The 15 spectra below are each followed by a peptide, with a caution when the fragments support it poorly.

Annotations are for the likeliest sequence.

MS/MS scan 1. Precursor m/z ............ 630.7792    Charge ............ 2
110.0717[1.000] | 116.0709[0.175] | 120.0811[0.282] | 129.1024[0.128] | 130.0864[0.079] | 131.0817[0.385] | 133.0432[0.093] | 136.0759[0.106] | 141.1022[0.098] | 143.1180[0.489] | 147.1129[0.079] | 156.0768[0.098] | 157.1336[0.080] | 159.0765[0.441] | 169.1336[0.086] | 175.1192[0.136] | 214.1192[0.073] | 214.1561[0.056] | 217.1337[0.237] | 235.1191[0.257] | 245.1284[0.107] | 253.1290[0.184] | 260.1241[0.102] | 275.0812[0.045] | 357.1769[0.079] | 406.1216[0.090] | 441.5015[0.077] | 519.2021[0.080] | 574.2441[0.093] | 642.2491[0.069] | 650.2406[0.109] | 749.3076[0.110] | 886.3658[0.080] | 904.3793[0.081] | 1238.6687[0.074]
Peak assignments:
116.0709  y1
253.1290  y2
904.3793  y7
159.0765  b2
260.1241  b3
357.1769  b4
235.1191  y2-H2O
131.0817  a2
217.1337  int PF-CO
245.1284  int PF
275.0812  int C(cam)N
406.1216  int C(cam)NM
519.2021  int PFC(cam)N
650.2406  int PFC(cam)NM
749.3076  int PFC(cam)NMV
110.0717  immonium H
120.0811  immonium F
133.0432  immonium C(cam)
Match: SATPFC(cam)NMVHP (confident, 99%)

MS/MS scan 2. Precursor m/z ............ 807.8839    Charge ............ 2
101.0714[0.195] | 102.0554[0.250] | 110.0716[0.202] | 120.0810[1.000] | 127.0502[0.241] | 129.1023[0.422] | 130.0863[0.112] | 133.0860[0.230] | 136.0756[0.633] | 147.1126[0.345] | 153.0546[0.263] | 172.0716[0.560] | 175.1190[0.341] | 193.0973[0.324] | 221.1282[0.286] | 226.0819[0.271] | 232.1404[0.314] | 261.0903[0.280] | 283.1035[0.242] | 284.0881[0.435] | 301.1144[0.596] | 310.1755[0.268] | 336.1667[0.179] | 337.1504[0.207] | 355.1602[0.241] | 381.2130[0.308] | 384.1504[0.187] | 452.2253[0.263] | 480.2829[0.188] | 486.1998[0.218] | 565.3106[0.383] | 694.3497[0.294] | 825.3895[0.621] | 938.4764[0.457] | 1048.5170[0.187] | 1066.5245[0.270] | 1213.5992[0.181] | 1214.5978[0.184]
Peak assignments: no assignments
Match: no peptide assigned

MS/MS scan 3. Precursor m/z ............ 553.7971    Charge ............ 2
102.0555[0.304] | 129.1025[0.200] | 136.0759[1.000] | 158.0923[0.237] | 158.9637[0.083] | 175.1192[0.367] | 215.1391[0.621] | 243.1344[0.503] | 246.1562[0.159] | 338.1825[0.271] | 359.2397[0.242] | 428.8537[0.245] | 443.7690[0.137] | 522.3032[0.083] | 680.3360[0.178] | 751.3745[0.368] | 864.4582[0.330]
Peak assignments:
175.1192  y1
338.1825  y2
680.3360  y5
751.3745  y6
864.4582  y7
243.1344  b2
158.0923  y1-NH3
215.1391  a2
102.0555  immonium E
136.0759  immonium Y
Match: LEIANVQ(deam)YR (likely, 65%); alternatively LEIAN(deam)VQYR (unlikely, 35%)

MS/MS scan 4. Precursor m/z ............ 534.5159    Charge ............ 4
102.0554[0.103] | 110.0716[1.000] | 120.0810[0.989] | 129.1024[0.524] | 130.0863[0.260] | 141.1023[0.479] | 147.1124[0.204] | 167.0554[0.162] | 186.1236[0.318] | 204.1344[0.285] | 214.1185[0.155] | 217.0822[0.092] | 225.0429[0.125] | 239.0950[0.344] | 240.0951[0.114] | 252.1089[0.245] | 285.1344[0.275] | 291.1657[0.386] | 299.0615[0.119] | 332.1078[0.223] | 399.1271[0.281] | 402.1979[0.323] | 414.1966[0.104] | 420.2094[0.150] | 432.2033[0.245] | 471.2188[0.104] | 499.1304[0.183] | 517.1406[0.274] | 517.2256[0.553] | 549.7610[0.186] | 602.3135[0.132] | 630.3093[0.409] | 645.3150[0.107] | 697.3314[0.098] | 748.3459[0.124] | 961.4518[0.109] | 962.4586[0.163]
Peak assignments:
147.1124  y1
204.1344  y2
291.1657  y3
420.2094  y4
748.3459  y7
961.4518  y9
549.7610  y10^2
186.1236  b1
402.1979  b3
517.2256  b4
630.3093  b5
129.1024  y1-H2O
130.0863  y1-NH3
602.3135  a5
214.1185  int NV
217.0822  int TD
252.1089  int HN
285.1344  int FH
332.1078  int TDD
432.2033  int FFH
102.0554  immonium E
110.0716  immonium H
120.0810  immonium F
Match: (cam)-KTDDIIFFHNVNVDESGK (probable, 85%)

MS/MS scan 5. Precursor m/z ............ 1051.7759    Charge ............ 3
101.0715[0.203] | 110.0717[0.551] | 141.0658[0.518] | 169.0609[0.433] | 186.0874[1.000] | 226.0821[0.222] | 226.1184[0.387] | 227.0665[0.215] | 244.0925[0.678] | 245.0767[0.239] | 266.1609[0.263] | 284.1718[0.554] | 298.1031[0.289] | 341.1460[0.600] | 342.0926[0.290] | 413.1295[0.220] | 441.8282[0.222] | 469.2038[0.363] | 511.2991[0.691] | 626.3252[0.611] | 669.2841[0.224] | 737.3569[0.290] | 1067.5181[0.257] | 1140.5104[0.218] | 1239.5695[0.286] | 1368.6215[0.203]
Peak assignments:
284.1718  y2
511.2991  y5
626.3252  y6
1067.5181  y10
1239.5695  y12
1368.6215  y13
186.0874  b2
266.1609  y2-H2O
737.3569  y7-NH3
169.0609  b2-NH3
298.1031  b3-NH3
413.1295  b4-NH3
226.0821  int NE-H2O
226.1184  int PQ
227.0665  int ED-H2O
244.0925  int NE
245.0767  int ED
341.1460  int PQD
469.2038  int PQDQ
669.2841  int PQDQEA
101.0715  immonium Q
110.0717  immonium H
Match: ANEDDENSPQDQEALEEGDANQQN(deam)GGIHK (probable, 90%)

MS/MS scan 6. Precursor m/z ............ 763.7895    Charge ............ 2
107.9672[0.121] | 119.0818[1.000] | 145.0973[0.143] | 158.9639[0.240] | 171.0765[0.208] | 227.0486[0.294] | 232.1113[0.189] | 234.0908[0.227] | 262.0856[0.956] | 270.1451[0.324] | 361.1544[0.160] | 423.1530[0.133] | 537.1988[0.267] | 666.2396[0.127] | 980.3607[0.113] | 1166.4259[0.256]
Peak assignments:
537.1988  y4
666.2396  y5
980.3607  y8
1166.4259  y10
262.0856  b2
361.1544  b3
234.0908  a2
Match: TC(cam)VADENAEN(deam)C(cam)DK (likely, 75%)

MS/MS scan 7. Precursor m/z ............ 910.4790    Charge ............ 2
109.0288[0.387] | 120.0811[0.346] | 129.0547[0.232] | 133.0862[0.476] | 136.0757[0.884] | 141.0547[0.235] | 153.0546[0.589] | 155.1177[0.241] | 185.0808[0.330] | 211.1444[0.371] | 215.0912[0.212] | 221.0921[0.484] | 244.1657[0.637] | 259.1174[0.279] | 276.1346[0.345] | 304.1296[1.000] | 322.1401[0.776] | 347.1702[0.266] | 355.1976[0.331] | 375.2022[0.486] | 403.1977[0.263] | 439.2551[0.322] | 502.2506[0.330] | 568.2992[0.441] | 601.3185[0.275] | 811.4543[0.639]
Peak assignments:
244.1657  y2
502.2506  y4
601.3185  y5
811.4543  y7
221.0921  b2
322.1401  b3
355.1976  y3-H2O
304.1296  b3-H2O
403.1977  b4-H2O
211.1444  int PL
276.1346  int FQ
439.2551  int PLVE
568.2992  int PLVEE
120.0811  immonium F
136.0757  immonium Y
Match: YGTVLAEFQPLVEEPK (probable, 90%)

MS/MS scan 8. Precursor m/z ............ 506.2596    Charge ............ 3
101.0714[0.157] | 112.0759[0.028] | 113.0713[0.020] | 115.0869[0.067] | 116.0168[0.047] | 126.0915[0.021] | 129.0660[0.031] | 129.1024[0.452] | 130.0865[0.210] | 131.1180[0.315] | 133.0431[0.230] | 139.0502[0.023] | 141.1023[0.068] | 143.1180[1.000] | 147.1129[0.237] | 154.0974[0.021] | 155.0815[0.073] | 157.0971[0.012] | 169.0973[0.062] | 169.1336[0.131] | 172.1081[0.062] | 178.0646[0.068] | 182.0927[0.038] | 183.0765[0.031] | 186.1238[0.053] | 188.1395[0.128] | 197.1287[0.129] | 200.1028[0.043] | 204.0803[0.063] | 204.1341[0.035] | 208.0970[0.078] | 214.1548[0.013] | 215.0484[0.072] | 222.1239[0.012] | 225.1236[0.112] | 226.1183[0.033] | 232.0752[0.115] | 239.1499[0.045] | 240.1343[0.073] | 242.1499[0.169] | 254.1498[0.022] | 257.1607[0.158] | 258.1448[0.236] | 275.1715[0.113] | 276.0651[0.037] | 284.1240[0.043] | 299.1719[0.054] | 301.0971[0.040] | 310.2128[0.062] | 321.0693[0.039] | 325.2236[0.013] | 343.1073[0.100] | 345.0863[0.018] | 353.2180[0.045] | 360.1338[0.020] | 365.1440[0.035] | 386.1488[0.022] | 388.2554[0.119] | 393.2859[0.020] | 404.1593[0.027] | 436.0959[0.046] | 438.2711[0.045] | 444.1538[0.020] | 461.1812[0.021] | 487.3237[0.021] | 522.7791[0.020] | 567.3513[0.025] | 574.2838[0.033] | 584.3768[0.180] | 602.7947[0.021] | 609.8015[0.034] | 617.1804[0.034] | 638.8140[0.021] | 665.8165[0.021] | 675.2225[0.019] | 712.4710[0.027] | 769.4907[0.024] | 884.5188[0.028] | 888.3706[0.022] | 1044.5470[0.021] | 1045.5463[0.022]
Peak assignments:
147.1129  y1
275.1715  y2
388.2554  y3
487.3237  y4
584.3768  y5
712.4710  y6
884.5188  y7
1044.5470  y8
522.7791  y8^2
602.7947  y9^2
242.1499  b2
129.1024  y1-H2O
130.0865  y1-NH3
257.1607  y2-H2O
258.1448  y2-NH3
567.3513  y5-NH3
225.1236  b2-NH3
214.1548  a2
310.2128  int PVL
325.2236  int KPV
360.1338  int QAC(cam)
438.2711  int PVLQ
461.1812  int C(cam)D(cam)K
101.0714  immonium Q
133.0431  immonium C(cam)
1045.5463  y8+i
Match: LQAC(cam)C(cam)D(cam)KPVLQK (possible, 50%); alternatively LQAC(cam)C(cam)DK(cam)PVLQK (unlikely, 20%)

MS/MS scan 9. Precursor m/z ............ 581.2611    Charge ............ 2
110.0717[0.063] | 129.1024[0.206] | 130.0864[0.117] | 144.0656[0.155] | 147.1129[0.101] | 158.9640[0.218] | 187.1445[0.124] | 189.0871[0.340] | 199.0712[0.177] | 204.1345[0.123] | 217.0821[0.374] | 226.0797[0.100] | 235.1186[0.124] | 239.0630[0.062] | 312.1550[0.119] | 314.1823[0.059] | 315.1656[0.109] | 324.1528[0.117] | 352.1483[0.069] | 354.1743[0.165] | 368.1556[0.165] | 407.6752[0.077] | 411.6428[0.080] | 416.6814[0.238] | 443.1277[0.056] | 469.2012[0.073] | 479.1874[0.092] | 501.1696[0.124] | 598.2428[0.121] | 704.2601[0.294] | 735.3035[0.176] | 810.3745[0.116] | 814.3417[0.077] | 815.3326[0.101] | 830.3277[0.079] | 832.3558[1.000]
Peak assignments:
147.1129  y1
204.1345  y2
469.2012  y4
598.2428  y5
735.3035  y6
368.1556  y6^2
832.3558  y7
416.6814  y7^2
217.0821  b2
830.3277  b7
129.1024  y1-H2O
130.0864  y1-NH3
314.1823  y3-H2O
315.1656  y3-NH3
814.3417  y7-H2O
815.3326  y7-NH3
407.6752  y7-H2O^2
199.0712  b2-H2O
312.1550  b3-H2O
189.0871  a2
235.1186  int PH
501.1696  int PHED(na)
110.0717  immonium H
Match: DTLPHEDQGK and a sodium ion in place of a proton (+21.982 Da), position not fixed by the fragments (probable, 90%)

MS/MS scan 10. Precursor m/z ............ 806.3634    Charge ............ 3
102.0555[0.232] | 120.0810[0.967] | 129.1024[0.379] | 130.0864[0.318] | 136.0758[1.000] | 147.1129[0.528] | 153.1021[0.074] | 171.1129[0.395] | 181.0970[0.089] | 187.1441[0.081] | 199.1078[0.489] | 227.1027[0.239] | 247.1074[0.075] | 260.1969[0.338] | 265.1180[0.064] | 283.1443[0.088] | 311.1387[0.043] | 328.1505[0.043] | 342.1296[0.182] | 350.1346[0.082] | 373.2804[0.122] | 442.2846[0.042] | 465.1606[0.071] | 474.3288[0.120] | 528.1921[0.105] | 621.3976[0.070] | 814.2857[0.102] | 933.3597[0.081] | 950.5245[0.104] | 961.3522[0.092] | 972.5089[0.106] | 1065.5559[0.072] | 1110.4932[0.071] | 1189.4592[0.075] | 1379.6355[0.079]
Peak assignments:
147.1129  y1
260.1969  y2
373.2804  y3
187.1441  y3^2
474.3288  y4
621.3976  y5
950.5245  y9
1065.5559  y10
199.1078  b2
350.1346  b3
465.1606  b4
814.2857  b7
961.3522  b8
1189.4592  b10
129.1024  y1-H2O
130.0864  y1-NH3
181.0970  b2-H2O
171.1129  a2
933.3597  a8
283.1443  int YF-CO
311.1387  int YF
102.0555  immonium E
120.0810  immonium F
136.0758  immonium Y
Match: TPEDGEYFVEYDGGNTFTILK with a sodium ion in place of a proton (+21.982 Da); the site is not settled (probable, 90%)

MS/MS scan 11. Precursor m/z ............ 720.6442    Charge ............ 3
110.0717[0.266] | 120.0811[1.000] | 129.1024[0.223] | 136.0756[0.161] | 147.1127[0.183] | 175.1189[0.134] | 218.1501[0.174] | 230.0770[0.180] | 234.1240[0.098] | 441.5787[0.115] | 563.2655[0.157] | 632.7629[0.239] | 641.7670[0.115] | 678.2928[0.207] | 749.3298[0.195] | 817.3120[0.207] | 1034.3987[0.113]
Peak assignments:
147.1127  y1
218.1501  y2
563.2655  y5
678.2928  y6
749.3298  y7
230.0770  b2
817.3120  b7
632.7629  b11^2
129.1024  y1-H2O
110.0717  immonium H
120.0811  immonium F
136.0756  immonium Y
Match: N(deam)NYHSEAFSVNFADSEEAK (possible, 60%); alternatively NN(deam)YHSEAFSVNFADSEEAK (unlikely, 30%)

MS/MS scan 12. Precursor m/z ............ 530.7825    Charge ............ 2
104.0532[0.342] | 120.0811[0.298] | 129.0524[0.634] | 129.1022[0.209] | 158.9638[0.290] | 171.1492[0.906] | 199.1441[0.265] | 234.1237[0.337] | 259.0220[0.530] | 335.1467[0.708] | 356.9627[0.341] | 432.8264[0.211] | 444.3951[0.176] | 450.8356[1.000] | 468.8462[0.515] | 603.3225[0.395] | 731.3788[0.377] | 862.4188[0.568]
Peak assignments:
603.3225  y5
731.3788  y6
862.4188  y7
199.1441  b2
171.1492  a2
104.0532  immonium M
Match: VVMQNLNSR (probable, 90%)

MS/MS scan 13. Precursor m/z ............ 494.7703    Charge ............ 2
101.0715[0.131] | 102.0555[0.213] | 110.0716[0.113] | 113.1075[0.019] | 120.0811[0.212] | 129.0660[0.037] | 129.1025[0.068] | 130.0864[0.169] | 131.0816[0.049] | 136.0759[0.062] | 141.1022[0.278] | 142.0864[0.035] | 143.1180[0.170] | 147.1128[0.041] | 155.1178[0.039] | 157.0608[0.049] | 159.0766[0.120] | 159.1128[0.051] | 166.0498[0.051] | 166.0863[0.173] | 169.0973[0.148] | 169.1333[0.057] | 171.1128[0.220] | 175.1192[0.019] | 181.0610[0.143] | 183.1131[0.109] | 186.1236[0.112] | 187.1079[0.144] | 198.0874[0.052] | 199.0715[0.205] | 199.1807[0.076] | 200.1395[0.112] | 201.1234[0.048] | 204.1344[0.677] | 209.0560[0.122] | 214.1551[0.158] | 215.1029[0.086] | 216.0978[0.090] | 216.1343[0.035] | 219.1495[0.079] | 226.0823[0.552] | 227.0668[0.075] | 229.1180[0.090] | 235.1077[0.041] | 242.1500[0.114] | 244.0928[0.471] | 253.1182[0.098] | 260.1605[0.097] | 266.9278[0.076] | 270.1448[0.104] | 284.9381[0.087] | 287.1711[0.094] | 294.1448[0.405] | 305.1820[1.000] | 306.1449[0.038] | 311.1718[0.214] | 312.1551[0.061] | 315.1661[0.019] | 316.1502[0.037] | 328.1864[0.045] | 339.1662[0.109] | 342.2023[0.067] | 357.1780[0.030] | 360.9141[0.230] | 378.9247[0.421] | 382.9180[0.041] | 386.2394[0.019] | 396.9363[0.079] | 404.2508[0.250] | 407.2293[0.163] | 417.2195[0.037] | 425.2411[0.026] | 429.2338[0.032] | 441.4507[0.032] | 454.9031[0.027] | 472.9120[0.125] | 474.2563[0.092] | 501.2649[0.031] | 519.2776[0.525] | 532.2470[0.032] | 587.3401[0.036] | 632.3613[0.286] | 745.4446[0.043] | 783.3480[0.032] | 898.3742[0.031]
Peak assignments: no assignments
Match: none found

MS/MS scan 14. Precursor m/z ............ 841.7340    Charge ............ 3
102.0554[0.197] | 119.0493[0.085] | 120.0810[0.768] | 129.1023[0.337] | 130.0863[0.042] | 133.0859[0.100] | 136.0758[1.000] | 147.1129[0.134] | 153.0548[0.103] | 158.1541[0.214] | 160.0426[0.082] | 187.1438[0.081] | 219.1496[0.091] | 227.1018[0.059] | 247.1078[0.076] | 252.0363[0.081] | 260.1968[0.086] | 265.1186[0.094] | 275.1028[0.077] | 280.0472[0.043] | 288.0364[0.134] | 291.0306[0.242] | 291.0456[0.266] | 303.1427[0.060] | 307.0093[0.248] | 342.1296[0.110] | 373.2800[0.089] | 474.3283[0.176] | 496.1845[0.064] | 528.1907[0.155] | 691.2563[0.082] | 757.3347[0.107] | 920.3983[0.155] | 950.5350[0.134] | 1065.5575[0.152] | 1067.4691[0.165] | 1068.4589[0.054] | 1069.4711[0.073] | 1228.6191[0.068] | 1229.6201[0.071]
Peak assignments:
147.1129  y1
260.1968  y2
373.2800  y3
187.1438  y3^2
474.3283  y4
950.5350  y9
1065.5575  y10
1228.6191  y11
757.3347  b7
920.3983  b8
1067.4691  b9
129.1023  y1-H2O
130.0863  y1-NH3
227.1018  int PE
342.1296  int PED
528.1907  int PEDGE
691.2563  int PEDGEY
102.0554  immonium E
120.0810  immonium F
136.0758  immonium Y
1229.6201  y11+i
Match: KTPEDGEYFVEYDGGNTFTILK (probable, 90%)

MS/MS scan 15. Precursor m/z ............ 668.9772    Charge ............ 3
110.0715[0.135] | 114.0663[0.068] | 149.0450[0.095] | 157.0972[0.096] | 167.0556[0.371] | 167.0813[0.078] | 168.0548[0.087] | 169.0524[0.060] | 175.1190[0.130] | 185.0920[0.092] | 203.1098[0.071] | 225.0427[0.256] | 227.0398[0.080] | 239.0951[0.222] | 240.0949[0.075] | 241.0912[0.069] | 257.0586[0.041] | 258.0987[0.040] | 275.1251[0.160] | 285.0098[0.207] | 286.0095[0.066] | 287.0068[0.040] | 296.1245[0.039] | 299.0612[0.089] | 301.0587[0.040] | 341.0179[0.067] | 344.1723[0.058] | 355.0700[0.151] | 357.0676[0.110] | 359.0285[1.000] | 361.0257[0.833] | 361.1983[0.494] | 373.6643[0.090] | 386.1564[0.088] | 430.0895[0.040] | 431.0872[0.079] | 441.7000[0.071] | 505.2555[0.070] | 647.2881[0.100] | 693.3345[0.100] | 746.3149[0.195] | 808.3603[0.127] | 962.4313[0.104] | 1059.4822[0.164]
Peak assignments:
175.1190  y1
361.1983  y2
647.2881  y5
962.4313  y8
1059.4822  y9
275.1251  b2
746.3149  b6
373.6643  b6^2
344.1723  y2-NH3
386.1564  b3-H2O
110.0715  immonium H
Match: HHENLDISPSEVNGDWR (probable, 90%)

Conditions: The sample was sourced from Rattus norvegicus. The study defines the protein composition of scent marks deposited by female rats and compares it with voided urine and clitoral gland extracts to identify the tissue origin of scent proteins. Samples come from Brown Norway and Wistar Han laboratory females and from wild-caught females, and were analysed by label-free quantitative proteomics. Digestion protease: trypsin.